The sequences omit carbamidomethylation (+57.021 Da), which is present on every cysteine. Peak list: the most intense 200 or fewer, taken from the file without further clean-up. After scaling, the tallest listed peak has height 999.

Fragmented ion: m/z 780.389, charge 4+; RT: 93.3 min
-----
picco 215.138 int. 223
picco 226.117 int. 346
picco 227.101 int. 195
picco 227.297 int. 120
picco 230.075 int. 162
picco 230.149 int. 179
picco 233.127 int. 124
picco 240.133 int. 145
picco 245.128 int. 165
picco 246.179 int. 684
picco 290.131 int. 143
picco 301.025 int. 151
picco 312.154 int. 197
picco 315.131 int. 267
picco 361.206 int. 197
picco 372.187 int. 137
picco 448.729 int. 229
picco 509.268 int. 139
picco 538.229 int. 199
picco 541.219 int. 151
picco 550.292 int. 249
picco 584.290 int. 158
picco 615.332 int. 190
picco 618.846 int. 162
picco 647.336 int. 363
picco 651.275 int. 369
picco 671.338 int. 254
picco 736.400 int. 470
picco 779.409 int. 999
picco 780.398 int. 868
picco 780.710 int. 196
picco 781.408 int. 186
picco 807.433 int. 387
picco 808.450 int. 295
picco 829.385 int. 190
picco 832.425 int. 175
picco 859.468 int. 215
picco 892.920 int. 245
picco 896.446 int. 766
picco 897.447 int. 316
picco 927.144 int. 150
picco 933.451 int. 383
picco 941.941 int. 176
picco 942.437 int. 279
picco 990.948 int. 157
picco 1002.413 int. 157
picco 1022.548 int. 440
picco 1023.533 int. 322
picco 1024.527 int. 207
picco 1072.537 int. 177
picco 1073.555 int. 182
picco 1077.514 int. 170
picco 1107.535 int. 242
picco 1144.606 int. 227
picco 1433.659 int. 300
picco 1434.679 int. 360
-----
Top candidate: VPTPNVSLVDLTVETEKDCDVASVNAAFK
Confidence: 90%
PTMs: only the fixed ones; Theoretical neutral mass: 3117.5540 Da; Intensity explained: 17%; Protein match: Glyceraldehyde-3-phosphate dehydrogenase (gapA, A0A0K2G8Y1); Species: Nitrospira moscoviensis; Observed mass: 3117.527 Da; Residues the ladder does not order: V1-N5, V6-L8, V9-D10, L11-T12, V13-V21, S23-V24, N25-K29
Peak assignments: 550.292 = y5, 736.400 = y7, 807.433 = y8, 941.941 = y17++, 509.268 = b5, 808.450 = b8, 1022.548 = b10, 372.187 = int ASVN, 942.437 = y17++ 13C

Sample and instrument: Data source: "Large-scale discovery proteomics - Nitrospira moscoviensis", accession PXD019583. Taxonomy: Nitrospira moscoviensis. The sample: run type: fraction series; strain: M-1; genome: NZ_CP011801.1; material: cells; medium: NOB mineral salts medium with nitrite; setting: membrane bioreactor, steady state; extract: soluble protein fraction, high pH reversed-phase fractionated; fraction: high pH fraction 6. Protein digestion was performed with trypsin. Note that the instrument was Q Exactive.